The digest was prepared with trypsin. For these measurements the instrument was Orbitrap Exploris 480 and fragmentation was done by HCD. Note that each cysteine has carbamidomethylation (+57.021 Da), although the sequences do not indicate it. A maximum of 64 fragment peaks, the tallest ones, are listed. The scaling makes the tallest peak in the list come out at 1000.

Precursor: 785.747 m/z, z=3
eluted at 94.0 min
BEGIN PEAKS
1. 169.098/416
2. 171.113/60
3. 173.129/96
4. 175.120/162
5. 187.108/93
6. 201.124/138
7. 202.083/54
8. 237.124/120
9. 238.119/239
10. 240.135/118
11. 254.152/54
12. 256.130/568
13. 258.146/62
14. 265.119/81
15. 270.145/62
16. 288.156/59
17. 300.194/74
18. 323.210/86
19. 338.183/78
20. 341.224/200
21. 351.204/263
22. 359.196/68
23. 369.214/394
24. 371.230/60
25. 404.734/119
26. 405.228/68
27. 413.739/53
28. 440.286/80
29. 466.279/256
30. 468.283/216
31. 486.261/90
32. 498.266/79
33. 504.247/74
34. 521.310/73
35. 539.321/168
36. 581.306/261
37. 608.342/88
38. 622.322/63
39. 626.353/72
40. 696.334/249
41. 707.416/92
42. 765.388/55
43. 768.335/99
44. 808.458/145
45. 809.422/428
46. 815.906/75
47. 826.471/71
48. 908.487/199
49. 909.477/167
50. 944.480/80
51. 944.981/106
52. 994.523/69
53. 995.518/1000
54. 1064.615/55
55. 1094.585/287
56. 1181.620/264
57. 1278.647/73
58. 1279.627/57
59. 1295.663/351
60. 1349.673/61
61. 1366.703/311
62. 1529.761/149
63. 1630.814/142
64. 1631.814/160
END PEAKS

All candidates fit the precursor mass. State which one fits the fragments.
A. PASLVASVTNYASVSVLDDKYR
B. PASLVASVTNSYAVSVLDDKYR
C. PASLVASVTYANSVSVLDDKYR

Answer: C, PASLVASVTYANSVSVLDDKYR. The matched b and y ions number 23 for A, 22 for B and 25 for C.

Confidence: 99%
Peak annotations:
  995.52 y8+
  256.13 b3+
  809.42 y6+
  169.10 b2+
  369.21 b4+
  1295.66 y11+
  1366.70 y12+
  1094.59 y9+
  1181.62 y10+
  351.20 b4-H2O+
  581.31 y4+
  466.28 y3+
  696.33 y5+
  238.12 b3-H2O+
  468.28 b5+
  908.49 y7+
  539.32 b6+
  175.12 y1+
  1631.81 y14+ isotope
  1529.76 y13+
  808.46 b9-H2O+
  1630.81 y14+
  201.12 int SL
  237.12 int TY-CO
  240.14 int VAS-H2O
  944.98 y17++ isotope
  173.13 int SL-CO
  187.11 int SV
  707.42 b8-H2O+
  608.34 b7-H2O+
  265.12 int TY
  944.48 y17++
  440.29 a5+
  498.27 y8++
  338.18 y2+
  815.91 y14++
  300.19 int SLV
  1278.65 y11-NH3+
  521.31 b6-H2O+
  626.35 b7+
  826.47 b9+
  359.20 int ASVT
  258.15 int VAS
  270.15 int SVT-H2O
  1349.67 y12-NH3+
  171.11 int VA
  371.23 int ASLV
  288.16 int SVT
  765.39 y13++
  202.08 int NS